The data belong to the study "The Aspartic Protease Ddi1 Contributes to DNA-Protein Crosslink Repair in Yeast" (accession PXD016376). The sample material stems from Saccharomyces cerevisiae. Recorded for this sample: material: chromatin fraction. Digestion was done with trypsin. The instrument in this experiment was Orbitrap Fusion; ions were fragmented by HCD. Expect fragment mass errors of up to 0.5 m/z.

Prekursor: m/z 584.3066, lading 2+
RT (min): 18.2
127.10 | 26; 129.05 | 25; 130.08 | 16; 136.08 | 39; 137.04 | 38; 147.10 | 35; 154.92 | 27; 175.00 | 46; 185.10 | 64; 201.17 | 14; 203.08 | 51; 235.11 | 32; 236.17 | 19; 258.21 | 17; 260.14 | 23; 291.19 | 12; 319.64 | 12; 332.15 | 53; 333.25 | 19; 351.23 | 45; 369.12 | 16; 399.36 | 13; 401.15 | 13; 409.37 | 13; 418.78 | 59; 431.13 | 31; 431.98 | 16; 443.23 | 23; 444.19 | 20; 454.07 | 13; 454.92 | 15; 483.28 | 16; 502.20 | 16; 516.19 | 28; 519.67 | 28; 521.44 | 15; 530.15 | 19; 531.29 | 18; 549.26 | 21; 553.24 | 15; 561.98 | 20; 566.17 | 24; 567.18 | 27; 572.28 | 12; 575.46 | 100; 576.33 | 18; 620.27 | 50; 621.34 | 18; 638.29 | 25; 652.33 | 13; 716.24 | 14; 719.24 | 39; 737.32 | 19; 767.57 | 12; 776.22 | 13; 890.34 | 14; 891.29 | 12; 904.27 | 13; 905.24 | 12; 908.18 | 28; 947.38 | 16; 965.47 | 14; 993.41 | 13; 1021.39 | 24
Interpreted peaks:
185.10	y1
351.23	y2
567.18	y4
638.29	y5
319.64	y5++
737.32	y6
418.78	y7++
203.08	b2
332.15	b3
431.13	b4
530.15	b5
175.00	a2
502.20	a5
549.26	y4-H2O or y9++
965.47	y8 or b9-H2O
575.46	p-H2O++
Sequence: AMEVVASER[Label:13C(6)15N(4)]R[Label:13C(6)15N(4)]
Confidence: almost certain
Alternatives: none
Mods: a heavy SILAC label on R9 and a heavy SILAC label on R10 | Monoisotopic mass: 1166.5981 Da | Bond coverage: 7 of 9 | From protein: Sphingolipid long chain base-responsive protein LSP1 (LSP1, Q12230) | Position in protein: 71-80